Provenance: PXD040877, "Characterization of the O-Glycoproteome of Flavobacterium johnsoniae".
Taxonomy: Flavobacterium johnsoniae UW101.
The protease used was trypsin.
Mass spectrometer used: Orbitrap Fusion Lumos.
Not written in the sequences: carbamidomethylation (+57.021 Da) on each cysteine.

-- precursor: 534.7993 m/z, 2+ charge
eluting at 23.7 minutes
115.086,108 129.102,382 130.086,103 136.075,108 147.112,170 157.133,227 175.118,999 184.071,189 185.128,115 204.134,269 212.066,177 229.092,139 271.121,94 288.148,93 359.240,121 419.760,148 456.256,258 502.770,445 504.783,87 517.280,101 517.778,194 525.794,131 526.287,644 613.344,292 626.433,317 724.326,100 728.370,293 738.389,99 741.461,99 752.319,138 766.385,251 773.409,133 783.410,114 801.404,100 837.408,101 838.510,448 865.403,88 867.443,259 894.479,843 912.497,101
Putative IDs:
* ALRDFYKR (very strong, 99%)
Modifications: none | Monoisotopic mass: 1067.5876 Da | Error: -3.3 ppm | Intensity explained: 50% | Cleavages seen: 5 of 7 | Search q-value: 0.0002 | Protein match: Candidate alpha-glycosidase Glycoside hydrolase family 13 (Fjoh_2593, A5FGP4) | Position in protein: 486-493 | Neutral mass: 1067.584 Da | Residues the ladder does not order: A1-L2, F5-Y6
Ion assignments: Y immonium = 136.08 | a2 = 157.13 | y1 = 175.12 | b2 = 185.13 | b4 = 456.26 | precursor-18^2 = 525.79 | precursor-17^2 = 526.29 | y4 = 613.34 | y5 = 728.37 | a6 = 738.39 | b6 = 766.39 | y6-17 = 867.44 | b7 = 894.48